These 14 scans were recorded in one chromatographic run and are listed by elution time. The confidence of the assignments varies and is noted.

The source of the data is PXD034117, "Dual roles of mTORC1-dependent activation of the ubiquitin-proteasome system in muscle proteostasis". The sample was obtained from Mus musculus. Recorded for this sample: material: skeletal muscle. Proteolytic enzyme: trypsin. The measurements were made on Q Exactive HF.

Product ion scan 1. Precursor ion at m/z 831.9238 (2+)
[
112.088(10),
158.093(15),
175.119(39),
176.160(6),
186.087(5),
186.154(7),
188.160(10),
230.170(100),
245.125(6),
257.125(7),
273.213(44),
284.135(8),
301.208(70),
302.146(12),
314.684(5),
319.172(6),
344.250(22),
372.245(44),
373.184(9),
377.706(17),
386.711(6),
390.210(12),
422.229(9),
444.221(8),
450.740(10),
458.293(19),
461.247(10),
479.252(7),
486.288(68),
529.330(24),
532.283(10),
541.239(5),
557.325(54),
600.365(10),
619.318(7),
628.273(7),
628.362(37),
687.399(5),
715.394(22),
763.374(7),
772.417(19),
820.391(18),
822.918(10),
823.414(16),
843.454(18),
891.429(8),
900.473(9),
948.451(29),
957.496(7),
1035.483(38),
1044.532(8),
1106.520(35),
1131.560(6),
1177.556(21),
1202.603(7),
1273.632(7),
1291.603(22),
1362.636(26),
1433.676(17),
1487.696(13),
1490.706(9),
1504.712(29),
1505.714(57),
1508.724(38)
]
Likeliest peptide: [+229.1629]-AANAASGAGGSSAAAGSR
Reliability: very strong, 99%
Other candidates: none
Theoretical neutral mass: 1661.8284 Da
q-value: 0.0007
Stretches of unproven order: G16-S17
Peak labels:
230.170,whole tag
301.208,b1
486.288,b3
557.325,b4
372.245,b2
273.213,a1
175.119,y1
1035.483,y13
628.362,b5
1106.520,y14
948.451,y12
1362.636,y17
529.330,a4
1291.603,y16
344.250,a2
715.394,b6
1177.556,y15
772.417,b7
458.293,a3
843.454,b8
820.391,y10
823.414,p-17^2
158.093,y1-17
390.210,y4
302.146,y3-17
600.365,a5
822.918,p-18^2
532.283,y6
112.088,immonium R-17
461.247,y5
900.473,b9
373.184,y4-17
891.429,y11
1044.532,b11
444.221,y5-17
763.374,y9
957.496,b10
257.125,internal ANA
619.318,y7
1202.603,b13
1273.632,b14
245.125,y2-17
1131.560,b12
319.172,y3
186.087,internal AN
687.399,a6

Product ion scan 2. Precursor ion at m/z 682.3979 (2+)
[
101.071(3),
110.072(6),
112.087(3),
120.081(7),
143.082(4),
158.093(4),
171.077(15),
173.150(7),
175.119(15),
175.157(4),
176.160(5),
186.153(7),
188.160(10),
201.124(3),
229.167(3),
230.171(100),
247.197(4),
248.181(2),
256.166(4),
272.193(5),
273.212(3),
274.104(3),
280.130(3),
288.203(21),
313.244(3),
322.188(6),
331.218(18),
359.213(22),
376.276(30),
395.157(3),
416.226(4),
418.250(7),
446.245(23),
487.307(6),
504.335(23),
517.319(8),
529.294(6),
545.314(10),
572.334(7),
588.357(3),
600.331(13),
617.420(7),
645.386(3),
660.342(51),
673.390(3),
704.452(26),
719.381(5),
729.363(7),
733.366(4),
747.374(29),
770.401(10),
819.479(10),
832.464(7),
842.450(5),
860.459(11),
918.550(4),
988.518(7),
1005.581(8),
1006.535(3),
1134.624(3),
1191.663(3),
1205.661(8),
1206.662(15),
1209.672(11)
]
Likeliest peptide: [+229.1629]-ESVN[+0.9840]SIQK[+229.1629]
Reliability: very strong, 99%
Other candidates: none
Theoretical neutral mass: 1362.7760 Da
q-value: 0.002
Stretches of unproven order: none
Peak labels:
230.171,whole tag
660.342,b4
376.276,y1
747.374,b5
704.452,y4
504.335,y2
446.245,b2
359.213,b1
331.218,a1
860.459,b6
545.314,b3
819.479,y5
517.319,a3
1005.581,y7
988.518,b7
832.464,a6
617.420,y3
729.363,b5-18
418.250,a2
487.307,y2-17
719.381,a5
842.450,b6-18
918.550,y6
673.390,p-18^2
201.124,internal SI
101.071,immonium Q

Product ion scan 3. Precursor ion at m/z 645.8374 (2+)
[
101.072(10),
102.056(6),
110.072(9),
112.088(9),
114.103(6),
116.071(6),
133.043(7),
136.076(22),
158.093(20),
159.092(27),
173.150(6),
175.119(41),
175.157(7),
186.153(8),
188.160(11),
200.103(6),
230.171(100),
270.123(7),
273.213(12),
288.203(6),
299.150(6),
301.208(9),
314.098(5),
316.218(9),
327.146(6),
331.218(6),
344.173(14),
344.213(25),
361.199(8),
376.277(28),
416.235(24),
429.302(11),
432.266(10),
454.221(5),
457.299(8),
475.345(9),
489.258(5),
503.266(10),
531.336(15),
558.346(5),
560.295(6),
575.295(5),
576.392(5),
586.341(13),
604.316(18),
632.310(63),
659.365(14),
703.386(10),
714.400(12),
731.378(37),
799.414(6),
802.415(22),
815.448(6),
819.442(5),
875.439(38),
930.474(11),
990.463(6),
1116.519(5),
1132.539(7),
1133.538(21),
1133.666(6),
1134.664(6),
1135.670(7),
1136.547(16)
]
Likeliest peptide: [+229.1629]-AN[+0.9840]SEVAQWR
Reliability: very strong, 99%
Other candidates: none
Theoretical neutral mass: 1289.6567 Da
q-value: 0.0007
Stretches of unproven order: none
Peak labels:
230.171,whole tag
632.310,b4
175.119,y1
875.439,y7
731.378,b5
159.092,immonium W
416.235,b2
802.415,b6
158.093,y1-17
604.316,a4
659.365,y5
344.173,y2-17
273.213,a1
930.474,b7
101.072,immonium Q
703.386,a5
503.266,b3
112.088,immonium R-17
301.208,b1
361.199,y2
102.056,immonium E
200.103,internal AQ
560.295,y4
990.463,y8
489.258,y3

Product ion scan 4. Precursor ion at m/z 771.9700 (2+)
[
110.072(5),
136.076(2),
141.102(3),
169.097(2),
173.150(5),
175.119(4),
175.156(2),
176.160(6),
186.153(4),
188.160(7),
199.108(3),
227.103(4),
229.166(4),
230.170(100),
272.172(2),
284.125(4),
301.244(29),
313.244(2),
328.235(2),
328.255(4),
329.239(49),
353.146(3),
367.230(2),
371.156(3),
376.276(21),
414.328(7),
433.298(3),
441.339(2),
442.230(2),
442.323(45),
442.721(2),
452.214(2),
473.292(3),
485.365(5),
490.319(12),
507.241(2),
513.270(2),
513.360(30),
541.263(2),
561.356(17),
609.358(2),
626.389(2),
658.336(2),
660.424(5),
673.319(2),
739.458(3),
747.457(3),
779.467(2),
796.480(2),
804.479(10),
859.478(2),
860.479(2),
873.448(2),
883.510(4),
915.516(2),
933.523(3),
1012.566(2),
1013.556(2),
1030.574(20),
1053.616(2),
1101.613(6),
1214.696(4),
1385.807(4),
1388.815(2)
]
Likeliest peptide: [+229.1629]-VLAPEGSVANK[+229.1629]
Reliability: very strong, 99%
Other candidates: none
Theoretical neutral mass: 1541.9183 Da
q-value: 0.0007
Stretches of unproven order: none
Peak labels:
230.170,whole tag
329.239,b1
442.323,b2
513.360,b3
301.244,a1
376.276,y1
1030.574,y8
561.356,y3
490.319,y2
804.479,y6
414.328,a2
1101.613,y9
485.365,a3
660.424,y4
227.103,internal PE
284.125,internal PEG
883.510,b7
1214.696,y10
199.108,internal PE-28
371.156,internal PEGS
747.457,y5
739.458,b5
933.523,y7
473.292,y2-17
141.102,internal AP-28
1013.556,y8-17
169.097,internal AP
915.516,y7-18
1053.616,b9
796.480,b6
541.263,internal PEGSVA
1012.566,y8-18

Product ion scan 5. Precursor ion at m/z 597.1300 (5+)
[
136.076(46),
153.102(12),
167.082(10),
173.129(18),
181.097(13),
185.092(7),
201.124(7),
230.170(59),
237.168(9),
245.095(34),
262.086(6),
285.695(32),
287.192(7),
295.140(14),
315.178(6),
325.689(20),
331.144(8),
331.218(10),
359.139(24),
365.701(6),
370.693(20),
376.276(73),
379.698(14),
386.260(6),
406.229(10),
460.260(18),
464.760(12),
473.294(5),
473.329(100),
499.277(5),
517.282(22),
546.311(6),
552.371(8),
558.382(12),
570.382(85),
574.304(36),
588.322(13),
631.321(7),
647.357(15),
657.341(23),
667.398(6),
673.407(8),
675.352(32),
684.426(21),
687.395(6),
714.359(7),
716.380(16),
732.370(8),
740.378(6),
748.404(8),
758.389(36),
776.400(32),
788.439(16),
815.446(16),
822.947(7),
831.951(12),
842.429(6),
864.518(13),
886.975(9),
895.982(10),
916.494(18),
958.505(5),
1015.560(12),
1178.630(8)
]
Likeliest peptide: [+229.1629]-TEGGTTVTVK[+229.1629]DDQVYPM[+15.9949]NPPK[+229.1629] with an M+1 precursor
Reliability: moderate, 80%
Other candidates: [+229.1629]-TEGGTTVTVK[+229.1629]DDQVYP[+15.9949]MNPPK[+229.1629] with an M+1 precursor (very weak, 20%)
The doubt is over which residue is modified.
Peak labels under the best match:
473.329,y2
570.382,y3
376.276,y1
230.170,whole tag
136.076,immonium Y
574.304,b4
758.389,b6-18
245.095,internal PM[+15.9949]
776.400,b6
285.695,y3^2
675.352,b5
359.139,internal PM[+15.9949]N
657.341,b5-18
517.282,b3
684.426,y4
460.260,b2
173.129,internal TV-28
716.380,internal K[+229.1629]DDQ
647.357,a5
588.322,internal K[+229.1629]DD
864.518,y6-64
558.382,internal TVK[+229.1629]
464.760,y6^2
831.951,b12^2
331.218,b1
895.982,b13^2
886.975,b13-18^2
237.168,y2^2
748.404,a6
552.371,y3-18
673.407,internal TVK[+229.1629]D
822.947,b12-18^2
201.124,internal TV
546.311,a4
667.398,y4-17
262.086,internal M[+15.9949]N
958.505,b8-18
473.294,internal K[+229.1629]D

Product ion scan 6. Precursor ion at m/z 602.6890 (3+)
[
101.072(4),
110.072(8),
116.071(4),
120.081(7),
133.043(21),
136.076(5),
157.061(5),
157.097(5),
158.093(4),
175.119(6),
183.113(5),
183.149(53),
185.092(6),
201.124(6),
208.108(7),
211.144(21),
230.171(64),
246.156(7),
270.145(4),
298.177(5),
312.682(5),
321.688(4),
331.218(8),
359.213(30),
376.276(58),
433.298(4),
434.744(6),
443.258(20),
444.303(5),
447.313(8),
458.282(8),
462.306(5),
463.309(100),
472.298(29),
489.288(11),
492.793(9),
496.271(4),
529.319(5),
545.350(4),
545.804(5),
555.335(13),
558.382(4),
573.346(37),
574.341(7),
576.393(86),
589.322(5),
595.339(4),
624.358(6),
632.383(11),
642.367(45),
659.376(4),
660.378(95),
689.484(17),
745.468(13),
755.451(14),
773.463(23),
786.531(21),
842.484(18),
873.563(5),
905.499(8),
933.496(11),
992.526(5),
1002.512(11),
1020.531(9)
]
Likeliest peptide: [+229.1629]-ELTSIC[+57.0215]SPIISK[+229.1629]
Reliability: very strong, 99%
Other candidates: none
Theoretical neutral mass: 1805.0374 Da
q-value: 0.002
Stretches of unproven order: P8-I9
Peak labels:
463.309,y2
660.378,b4
576.393,y3
230.171,whole tag
376.276,y1
183.149,internal PI-28
642.367,b4-18
573.346,b3
359.213,b1
472.298,b2
773.463,b5
786.531,y5
211.144,internal PI
133.043,immonium C(cam)
755.451,b5-18
745.468,a5
555.335,b3-18
632.383,a4
933.496,b6
1002.512,b7-18
1020.531,b7
905.499,a6
331.218,a1
201.124,internal SI
185.092,internal SP
873.563,y6
298.177,internal SPI
183.113,internal SI-18
157.097,internal SP-28
992.526,a7
444.303,a2
545.350,a3
659.376,y10-17^2
558.382,y3-18

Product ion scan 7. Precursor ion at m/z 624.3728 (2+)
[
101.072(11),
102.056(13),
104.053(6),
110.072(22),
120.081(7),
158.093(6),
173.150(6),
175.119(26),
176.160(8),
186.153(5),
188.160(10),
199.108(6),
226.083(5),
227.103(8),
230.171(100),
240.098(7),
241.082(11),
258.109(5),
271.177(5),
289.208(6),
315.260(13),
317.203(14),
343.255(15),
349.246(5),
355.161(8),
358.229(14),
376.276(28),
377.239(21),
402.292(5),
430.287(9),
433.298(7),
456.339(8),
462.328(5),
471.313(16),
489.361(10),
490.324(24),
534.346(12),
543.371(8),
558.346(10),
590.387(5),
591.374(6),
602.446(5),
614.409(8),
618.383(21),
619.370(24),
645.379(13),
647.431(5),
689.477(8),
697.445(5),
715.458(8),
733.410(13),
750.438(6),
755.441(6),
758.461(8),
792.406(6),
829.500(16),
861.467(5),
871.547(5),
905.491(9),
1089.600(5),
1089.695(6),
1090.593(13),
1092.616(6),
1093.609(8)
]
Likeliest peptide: [+229.1629]-LLSATNMLR
Reliability: very strong, 99%
Other candidates: none
Theoretical neutral mass: 1246.7270 Da
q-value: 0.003
Stretches of unproven order: M7-L8
Peak labels:
230.171,whole tag
175.119,y1
829.500,b6
343.255,b1
315.260,a1
905.491,y8
543.371,b3
456.339,b2
614.409,b4
715.458,b5
792.406,y7
104.053,immonium M
158.093,y1-17
697.445,b5-18
271.177,y2-17

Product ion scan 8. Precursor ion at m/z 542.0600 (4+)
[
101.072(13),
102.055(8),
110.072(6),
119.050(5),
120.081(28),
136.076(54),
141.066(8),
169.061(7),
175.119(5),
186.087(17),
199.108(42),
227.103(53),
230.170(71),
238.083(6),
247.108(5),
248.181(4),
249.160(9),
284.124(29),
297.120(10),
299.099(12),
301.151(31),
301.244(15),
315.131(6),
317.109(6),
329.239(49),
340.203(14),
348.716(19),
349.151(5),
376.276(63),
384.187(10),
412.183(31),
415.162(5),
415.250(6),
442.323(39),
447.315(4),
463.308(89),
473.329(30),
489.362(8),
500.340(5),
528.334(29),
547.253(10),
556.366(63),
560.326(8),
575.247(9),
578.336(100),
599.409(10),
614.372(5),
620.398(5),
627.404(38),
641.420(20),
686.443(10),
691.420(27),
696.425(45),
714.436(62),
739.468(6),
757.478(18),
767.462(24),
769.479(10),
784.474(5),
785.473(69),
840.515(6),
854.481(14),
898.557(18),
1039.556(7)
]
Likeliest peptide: [+229.1629]-VLNASAIPEGQYIDSK[+229.1629] with an M+2 precursor
Reliability: very strong, 99%
Other candidates: none
Theoretical neutral mass: 2162.1989 Da
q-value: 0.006
Stretches of unproven order: P8-E9, G10-Q11
Peak labels:
578.336,y3
463.308,y2
230.170,whole tag
785.473,b6
556.366,b3
376.276,y1
714.436,b5
136.076,immonium Y
227.103,internal PE
329.239,b1
696.425,b5-18
199.108,internal PE-28
442.323,b2
627.404,b4
412.183,internal PEGQ
284.124,internal PEG
691.420,y4
767.462,b6-18
898.557,b7
757.478,a6
186.087,internal NA
301.244,a1
854.481,y5
101.072,immonium Q
599.409,a4
686.443,a5
297.120,internal EGQ-18
575.247,internal PEGQY
560.326,y3-18
102.055,immonium E
1039.556,y7
315.131,internal EGQ
349.151,internal GQY

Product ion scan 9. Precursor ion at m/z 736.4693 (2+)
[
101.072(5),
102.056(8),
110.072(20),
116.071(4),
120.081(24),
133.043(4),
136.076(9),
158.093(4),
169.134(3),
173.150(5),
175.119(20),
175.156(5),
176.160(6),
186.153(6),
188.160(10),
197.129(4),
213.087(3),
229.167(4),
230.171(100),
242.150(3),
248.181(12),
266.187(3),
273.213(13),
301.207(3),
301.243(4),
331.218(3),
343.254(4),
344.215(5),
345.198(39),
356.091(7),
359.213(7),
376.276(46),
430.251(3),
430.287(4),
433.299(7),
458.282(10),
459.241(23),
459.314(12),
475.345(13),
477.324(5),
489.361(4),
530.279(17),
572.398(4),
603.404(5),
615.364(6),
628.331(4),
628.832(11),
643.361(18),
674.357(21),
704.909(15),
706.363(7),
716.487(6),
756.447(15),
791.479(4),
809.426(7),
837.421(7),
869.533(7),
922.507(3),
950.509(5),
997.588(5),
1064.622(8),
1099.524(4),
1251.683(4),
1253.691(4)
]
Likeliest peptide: [+229.1629]-N[+0.9840]NALLLQVK[+229.1629]
Reliability: moderate, 80%
Other candidates: [+229.1629]-NN[+0.9840]ALLLQVK[+229.1629] (very weak, 15%)
The doubt is over which residue is modified.
Peak labels under the best match:
230.171,whole tag
376.276,y1
345.198,b1
459.241,b2
643.361,b4
530.279,b3
756.447,b5
475.345,y2
869.533,b6
716.487,y4
615.364,a4
603.404,y3
101.072,immonium Q
997.588,b7

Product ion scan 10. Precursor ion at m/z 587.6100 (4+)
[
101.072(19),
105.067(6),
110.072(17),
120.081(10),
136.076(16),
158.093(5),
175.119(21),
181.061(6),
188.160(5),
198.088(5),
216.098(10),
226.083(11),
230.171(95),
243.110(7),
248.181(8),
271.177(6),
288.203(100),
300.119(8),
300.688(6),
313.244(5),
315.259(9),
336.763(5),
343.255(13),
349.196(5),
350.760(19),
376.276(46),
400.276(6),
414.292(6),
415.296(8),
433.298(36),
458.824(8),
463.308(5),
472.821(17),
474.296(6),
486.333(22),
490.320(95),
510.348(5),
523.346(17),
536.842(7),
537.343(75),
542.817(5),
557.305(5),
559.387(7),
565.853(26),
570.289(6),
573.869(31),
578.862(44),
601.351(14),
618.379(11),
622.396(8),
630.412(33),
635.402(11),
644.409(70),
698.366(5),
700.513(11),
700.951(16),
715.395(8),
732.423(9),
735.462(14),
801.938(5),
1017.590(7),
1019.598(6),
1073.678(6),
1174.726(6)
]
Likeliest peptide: [+229.1629]-LK[+229.1629]PFETLLSQNQGGK[+229.1629]
Reliability: very strong, 99%
Other candidates: none
Theoretical neutral mass: 2346.3880 Da
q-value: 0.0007
Stretches of unproven order: P3-F4, S9-Q10
Peak labels:
230.171,whole tag
490.320,y3
537.343,b5^2
644.409,b7^2
376.276,y1
578.862,b6-18^2
433.298,y2
101.072,immonium Q
350.760,b2^2
472.821,b4^2
700.951,b8^2
735.462,b9-18^2
601.351,y4-17
343.255,b1
635.402,b7-18^2
618.379,y4
700.513,b2
120.081,immonium F
216.098,internal SQ
315.259,a1
732.423,y5
715.395,y5-17
243.110,internal QN
1174.726,b6
1073.678,b5
198.088,internal SQ-18

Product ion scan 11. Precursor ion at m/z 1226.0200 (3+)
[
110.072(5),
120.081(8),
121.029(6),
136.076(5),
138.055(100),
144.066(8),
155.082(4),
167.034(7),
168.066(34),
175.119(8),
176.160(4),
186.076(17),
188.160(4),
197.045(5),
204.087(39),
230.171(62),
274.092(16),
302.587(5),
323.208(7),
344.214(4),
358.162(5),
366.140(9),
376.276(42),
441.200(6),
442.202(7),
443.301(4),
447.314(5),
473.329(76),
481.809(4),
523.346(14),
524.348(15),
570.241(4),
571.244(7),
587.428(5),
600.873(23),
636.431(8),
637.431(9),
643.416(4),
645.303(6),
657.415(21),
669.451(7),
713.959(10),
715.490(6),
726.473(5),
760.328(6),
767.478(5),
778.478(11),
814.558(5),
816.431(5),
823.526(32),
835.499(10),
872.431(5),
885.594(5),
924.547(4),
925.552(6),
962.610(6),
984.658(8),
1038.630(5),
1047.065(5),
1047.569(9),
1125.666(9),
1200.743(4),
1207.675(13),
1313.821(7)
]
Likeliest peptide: [+229.1629]-K[+229.1629]QVAVSELLENVGQVNEQDGGAQPGPVPK[+229.1629] with an M+1 precursor
Reliability: strong, 85%
Other candidates: [+229.1629]-K[+229.1629]QVAVSELLENVGQVN[+0.9840]EQDGGAQPGPVPK[+229.1629] (very weak, 5%)
The extra dalton could be deamidation or an isotope peak.
Theoretical neutral mass: 3674.0248 Da
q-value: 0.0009
Stretches of unproven order: S6-E7, V12-Q23, P26-V27
Peak labels under the best match:
473.329,y2
230.171,whole tag
376.276,y1
823.526,y6
600.873,b7^2
657.415,b8^2
778.478,b10^2
835.499,b11^2
713.959,b9^2
984.658,b5
669.451,y4
1313.821,b8
715.490,b2
587.428,b1
885.594,b4
726.473,y5
814.558,b3
1200.743,b7
443.301,b4^2

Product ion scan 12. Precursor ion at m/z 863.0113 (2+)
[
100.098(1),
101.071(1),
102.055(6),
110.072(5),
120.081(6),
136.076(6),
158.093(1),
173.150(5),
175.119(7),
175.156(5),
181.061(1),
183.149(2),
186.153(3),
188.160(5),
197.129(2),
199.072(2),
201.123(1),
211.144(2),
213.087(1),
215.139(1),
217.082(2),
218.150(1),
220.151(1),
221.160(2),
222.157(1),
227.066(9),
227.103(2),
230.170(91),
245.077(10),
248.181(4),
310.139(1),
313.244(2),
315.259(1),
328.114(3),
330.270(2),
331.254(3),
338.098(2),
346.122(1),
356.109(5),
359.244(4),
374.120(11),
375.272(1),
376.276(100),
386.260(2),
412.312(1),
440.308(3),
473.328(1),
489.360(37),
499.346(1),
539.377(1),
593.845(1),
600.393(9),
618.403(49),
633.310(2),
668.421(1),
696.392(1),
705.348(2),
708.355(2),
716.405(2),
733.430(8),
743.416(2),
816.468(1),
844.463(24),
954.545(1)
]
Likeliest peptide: [+229.1629]-PLVEQGTILADIAR
Reliability: weak, 45%
Other candidates: anything else (weak, 55%)
Peak labels:
230.170,whole tag
175.119,y1
102.055,immonium E
359.244,y3
440.308,b2
539.377,b3
158.093,y1-17
412.312,a2
101.071,immonium Q
668.421,b4
954.545,b7

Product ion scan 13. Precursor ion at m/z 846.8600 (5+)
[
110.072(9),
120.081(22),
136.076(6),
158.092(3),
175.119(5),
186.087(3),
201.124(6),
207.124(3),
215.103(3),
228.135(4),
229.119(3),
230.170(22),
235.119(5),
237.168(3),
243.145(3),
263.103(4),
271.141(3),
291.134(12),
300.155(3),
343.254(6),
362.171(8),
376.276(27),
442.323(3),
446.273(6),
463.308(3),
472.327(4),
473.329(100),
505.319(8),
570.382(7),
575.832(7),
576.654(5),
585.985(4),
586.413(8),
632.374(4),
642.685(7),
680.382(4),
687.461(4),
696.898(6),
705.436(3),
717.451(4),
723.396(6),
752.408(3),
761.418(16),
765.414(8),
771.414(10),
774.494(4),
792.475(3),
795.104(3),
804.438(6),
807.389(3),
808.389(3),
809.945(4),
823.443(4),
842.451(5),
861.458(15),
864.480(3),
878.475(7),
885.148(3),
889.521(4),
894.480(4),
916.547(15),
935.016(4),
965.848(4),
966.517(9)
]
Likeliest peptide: [+229.1629]-LVQFQAPHLEEPHLGLESGVGGGVVDLNAFDSTLPK[+229.1629] with an M+1 precursor
Reliability: weak, 55%
Other candidates: [+229.1629]-LVQFQAPHLEEPHLGLESGVGGGVVDLN[+0.9840]AFDSTLPK[+229.1629] (weak, 40%)
The extra dalton could be deamidation or an isotope peak.
Peak labels under the best match:
473.329,y2
376.276,y1
230.170,whole tag
120.081,immonium F
761.418,b11^2
916.547,b6
861.458,b23^3
771.414,b19^3
110.072,immonium H
586.413,y3
570.382,b3
575.832,b8^2
878.475,b13^2
642.685,b15^3
723.396,b17^3
201.124,internal DL-28
804.438,b20^3
343.254,b1
696.898,b10^2
842.451,b22^3
235.119,internal PH
889.521,y6
935.016,b14^2
823.443,b21^3
774.494,y5
585.985,b13^3
717.451,b4
263.103,internal FD
965.848,b26^3
228.135,internal VQ
680.382,b16^3
809.945,b12^2
894.480,b24^3
687.461,y4
632.374,b9^2
207.124,internal PH-28
229.119,internal DL
442.323,b2
186.087,internal NA
237.168,y2^2
752.408,b18^3
158.092,internal NA-28
271.141,internal GVGG
300.155,internal GLE
215.103,internal VD

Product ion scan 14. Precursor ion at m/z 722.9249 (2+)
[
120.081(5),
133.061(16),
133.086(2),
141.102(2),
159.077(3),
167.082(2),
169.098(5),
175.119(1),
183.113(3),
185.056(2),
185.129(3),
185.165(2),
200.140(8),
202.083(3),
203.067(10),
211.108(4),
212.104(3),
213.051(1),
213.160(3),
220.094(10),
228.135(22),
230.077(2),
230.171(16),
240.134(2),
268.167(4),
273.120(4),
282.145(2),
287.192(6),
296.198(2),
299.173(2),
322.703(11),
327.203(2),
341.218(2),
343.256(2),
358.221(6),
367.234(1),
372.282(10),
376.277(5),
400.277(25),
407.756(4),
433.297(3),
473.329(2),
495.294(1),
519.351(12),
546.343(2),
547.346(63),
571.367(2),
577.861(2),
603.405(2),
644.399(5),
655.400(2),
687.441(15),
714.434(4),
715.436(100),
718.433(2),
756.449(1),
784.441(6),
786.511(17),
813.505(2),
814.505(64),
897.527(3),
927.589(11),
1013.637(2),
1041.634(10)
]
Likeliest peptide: [+229.1629]-GLFPAVLNLASN
Reliability: very strong, 99%
Other candidates: none
Theoretical neutral mass: 1443.8289 Da
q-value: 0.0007
Stretches of unproven order: L9-A10
Peak labels:
715.436,b5
814.505,b6
547.346,b3
400.277,b2
228.135,internal LN
786.511,a6
230.171,whole tag
133.061,y1
687.441,a5
519.351,a3
927.589,b7
1041.634,b8
372.282,a2
203.067,y2-17
220.094,y2
200.140,internal LN-28
287.192,b1
644.399,b4
169.098,internal PA
120.081,immonium F
268.167,internal PAV
273.120,y3-18
159.077,internal AS
185.129,internal LA
213.160,internal VL
202.083,y2-18
185.165,internal VL-28
299.173,internal NLA
141.102,internal PA-28
327.203,internal VLN
1013.637,a8
341.218,internal LNL
495.294,internal PAVLN